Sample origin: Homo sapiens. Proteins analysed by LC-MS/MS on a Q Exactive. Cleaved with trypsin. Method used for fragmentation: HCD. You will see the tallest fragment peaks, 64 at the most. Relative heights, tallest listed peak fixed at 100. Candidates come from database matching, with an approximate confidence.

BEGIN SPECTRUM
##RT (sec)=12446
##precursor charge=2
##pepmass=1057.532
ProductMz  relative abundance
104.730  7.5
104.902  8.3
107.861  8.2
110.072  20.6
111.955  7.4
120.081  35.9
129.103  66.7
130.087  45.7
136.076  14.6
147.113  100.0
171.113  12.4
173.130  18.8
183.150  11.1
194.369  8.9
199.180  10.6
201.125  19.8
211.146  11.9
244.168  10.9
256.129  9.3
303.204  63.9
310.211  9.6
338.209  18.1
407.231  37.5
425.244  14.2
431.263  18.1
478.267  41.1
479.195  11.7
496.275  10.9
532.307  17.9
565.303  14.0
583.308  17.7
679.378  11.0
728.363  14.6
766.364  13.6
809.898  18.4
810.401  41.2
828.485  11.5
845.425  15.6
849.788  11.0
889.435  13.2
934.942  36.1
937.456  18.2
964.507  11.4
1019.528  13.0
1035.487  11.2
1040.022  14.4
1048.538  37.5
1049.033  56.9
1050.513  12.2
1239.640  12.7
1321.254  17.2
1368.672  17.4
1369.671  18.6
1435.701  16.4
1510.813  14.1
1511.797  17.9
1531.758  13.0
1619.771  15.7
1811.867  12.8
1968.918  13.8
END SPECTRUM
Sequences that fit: {"[Gln->pyro-Glu]-QLLSASYEFQREFTQGVK": "firm, 99%"}
Chemical formula: C96H144N24O30
Calculated mass: 2113.0480 Da
Cleavages seen: 13 of 17
Protein: m-AAA protease-interacting protein 1, mitochondrial (MAIP1, Q8WWC4)
Protein positions: 259-276
Protein's organism: Homo sapiens
Measured neutral mass: 2113.049 Da
Identified fragments: 120.08: immonium F, 129.10: y1-H2O, 130.09: y1-NH3, 136.08: immonium Y, 147.11: y1, 173.13: int. LS-CO, 201.13: int. LS, 303.20: y3, 310.21: a3, 338.21: b3, 407.23: b4-H2O, 425.24: b4, 431.26: y4, 478.27: b5-H2O, 496.28: b5, 532.31: y5, 565.30: b6-H2O, 583.31: b6, 679.38: y6, 728.36: b7-H2O, 809.90: y13++, 845.43: y14++, 934.94: b16++, 964.51: y8, 1048.54: precursor-H2O++, 1049.03: precursor-NH3++, 1239.64: y10, 1368.67: y11, 1369.67: y11 M+1, 1435.70: b12, 1531.76: y12, 1811.87: b15